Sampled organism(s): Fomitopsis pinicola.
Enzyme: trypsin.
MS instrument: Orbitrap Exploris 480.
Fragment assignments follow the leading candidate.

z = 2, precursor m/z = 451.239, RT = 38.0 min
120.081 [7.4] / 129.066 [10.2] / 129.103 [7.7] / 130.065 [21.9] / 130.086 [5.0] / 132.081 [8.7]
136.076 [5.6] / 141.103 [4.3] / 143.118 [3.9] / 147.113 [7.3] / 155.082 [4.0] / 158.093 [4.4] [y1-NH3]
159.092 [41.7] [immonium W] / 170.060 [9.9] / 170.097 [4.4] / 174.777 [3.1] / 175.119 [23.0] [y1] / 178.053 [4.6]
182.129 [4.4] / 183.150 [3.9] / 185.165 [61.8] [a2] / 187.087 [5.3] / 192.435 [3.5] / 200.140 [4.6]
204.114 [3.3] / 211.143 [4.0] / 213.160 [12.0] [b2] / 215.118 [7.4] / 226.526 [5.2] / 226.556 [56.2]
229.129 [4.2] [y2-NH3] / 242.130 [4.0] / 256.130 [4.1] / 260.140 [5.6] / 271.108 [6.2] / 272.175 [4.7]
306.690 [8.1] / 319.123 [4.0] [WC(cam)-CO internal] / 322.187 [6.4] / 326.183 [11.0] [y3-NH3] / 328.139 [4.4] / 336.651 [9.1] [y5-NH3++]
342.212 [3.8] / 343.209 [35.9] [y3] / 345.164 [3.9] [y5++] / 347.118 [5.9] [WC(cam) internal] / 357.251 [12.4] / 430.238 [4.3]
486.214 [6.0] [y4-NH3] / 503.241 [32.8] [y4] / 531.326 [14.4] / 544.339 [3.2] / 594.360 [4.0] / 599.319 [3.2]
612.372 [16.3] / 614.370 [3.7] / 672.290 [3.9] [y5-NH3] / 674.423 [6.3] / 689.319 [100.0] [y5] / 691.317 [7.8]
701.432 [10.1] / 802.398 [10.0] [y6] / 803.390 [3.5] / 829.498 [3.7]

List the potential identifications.
1) VIWC(cam)PAR (prob. 0.99)

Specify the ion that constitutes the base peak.
Assignment for m/z 689.319: y5, i.e. the last 5 residues (WCPAR), charge 1+.